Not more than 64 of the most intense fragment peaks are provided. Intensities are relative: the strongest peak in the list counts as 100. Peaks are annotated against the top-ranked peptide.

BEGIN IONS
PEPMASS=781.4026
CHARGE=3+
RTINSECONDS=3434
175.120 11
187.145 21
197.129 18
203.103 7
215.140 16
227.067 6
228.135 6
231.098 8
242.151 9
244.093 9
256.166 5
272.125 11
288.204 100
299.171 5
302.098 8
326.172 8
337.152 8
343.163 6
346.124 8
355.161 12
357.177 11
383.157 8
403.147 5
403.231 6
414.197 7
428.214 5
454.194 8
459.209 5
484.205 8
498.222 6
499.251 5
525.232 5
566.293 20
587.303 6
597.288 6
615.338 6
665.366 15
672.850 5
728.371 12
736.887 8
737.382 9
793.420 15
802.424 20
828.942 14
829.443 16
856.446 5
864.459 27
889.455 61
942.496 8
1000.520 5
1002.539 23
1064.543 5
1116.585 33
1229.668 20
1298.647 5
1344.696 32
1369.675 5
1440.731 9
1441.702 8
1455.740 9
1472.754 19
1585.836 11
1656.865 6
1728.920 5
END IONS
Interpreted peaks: y1 = 175.12, a2 = 187.15, b2-H2O = 197.13, internal TE-CO = 203.10, b2 = 215.14, internal LN = 228.14, internal TE = 231.10, internal LQ = 242.15, internal QD = 244.09, internal AAL = 256.17, internal DGV = 272.13, y2 = 288.20, internal GVAA = 299.17, internal EDG = 302.10, b3-H2O = 326.17, internal DLN = 343.16, internal TED = 346.12, internal LQD = 357.18, internal TEDG = 403.15, y3 = 403.23, internal ALQD = 428.21, b4 = 459.21, b5-H2O = 498.22, y4 = 566.29, b6-H2O = 597.29, y10++ = 615.34, y5 = 665.37, y11++ = 672.85, y12-NH3++ = 728.37, y12++ = 736.89, y12++ 13C = 737.38, y13++ = 793.42, y6 = 802.42, y14++ = 828.94, y14++ 13C = 829.44, y15++ = 864.46, y7 = 889.46, y8 = 1002.54, y19++ = 1064.54, y9 = 1116.59, y10 = 1229.67, y11 = 1344.70, y12 = 1472.75, y13 = 1585.84, y14 = 1656.87
Sequence: LTEDGVAALQDLNISHVYDLR (prob. 99%)
Chemical formula: C102H164N28O35
Calculated mass: 2341.1914 Da
Error: -2.3 ppm
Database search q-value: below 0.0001
Source protein: Tyrosine specific protein phosphatases domain-containing protein (FUG_LOCUS251629, A0A2H3GW77)
Protein's organism: Gibberella zeae
Order not shown by the fragments: L1-T2, E3-D4, G5-V6

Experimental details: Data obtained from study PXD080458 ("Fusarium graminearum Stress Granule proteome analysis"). The biological source of the sample is Fusarium graminearum. The sample: extract: stress granule-enriched fraction. The proteins were cleaved with trypsin. Acquired on Q Exactive.